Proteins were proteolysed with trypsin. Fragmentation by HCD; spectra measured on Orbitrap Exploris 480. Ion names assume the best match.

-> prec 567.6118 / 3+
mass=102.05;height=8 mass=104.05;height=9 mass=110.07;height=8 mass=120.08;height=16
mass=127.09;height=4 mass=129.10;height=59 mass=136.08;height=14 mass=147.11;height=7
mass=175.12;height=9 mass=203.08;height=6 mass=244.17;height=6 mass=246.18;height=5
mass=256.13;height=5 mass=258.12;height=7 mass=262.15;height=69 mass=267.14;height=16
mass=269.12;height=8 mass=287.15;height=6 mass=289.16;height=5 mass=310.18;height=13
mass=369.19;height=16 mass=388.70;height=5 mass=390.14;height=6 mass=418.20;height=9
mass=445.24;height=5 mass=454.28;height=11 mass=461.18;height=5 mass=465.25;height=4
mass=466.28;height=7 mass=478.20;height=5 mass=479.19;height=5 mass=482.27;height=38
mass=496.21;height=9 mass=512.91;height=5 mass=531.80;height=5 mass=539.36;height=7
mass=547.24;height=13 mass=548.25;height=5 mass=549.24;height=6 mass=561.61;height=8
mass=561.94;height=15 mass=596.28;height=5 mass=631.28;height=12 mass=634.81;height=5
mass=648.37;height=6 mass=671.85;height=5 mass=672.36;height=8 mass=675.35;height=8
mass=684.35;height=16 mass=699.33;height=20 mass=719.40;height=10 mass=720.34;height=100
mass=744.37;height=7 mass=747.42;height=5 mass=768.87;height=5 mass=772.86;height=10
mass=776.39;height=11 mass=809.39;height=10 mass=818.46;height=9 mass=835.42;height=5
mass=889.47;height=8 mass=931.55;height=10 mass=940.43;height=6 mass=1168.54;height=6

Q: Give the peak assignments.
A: 175.12 (y(1)), 262.15 (y(2)), 267.14 (y(4)^2), 634.81 (y(10)^2), 699.33 (y(11)^2), 596.28 (b(4)), 809.39 (b(6)), 940.43 (b(7)), 1168.54 (b(9)), 720.34 (b(11)^2), 631.28 (y(5)-NH3), 744.37 (y(6)-NH3), 768.87 (y(12)-NH3^2), 287.15 (b(2)-NH3), 561.94 (parent-NH3^3), 102.05 (immonium E), 104.05 (immonium M), 120.08 (immonium F), 136.08 (immonium Y)

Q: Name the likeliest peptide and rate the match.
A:
#1 FREYVNMLDRDSR (prob. 99%)

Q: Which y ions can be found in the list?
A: y1, y2, y4, y10 and y11.